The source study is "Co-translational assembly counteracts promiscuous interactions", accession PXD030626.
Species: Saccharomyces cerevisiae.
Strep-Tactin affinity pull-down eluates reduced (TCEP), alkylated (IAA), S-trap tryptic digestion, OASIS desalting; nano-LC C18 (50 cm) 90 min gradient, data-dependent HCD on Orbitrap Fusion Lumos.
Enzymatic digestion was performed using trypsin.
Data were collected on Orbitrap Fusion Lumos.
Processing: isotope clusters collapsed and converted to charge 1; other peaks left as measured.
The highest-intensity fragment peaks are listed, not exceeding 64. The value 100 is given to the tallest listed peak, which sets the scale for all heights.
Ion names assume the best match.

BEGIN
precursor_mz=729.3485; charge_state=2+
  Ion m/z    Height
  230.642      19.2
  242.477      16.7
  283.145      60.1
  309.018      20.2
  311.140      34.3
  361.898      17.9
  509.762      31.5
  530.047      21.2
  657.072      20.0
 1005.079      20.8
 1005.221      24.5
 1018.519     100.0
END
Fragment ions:
mz,ion
1018.519,y9
509.762,y9^2
311.140,b2 +YF
283.145,a2
Best candidate: YFEPTSTENNKK
Assignment confidence: toss-up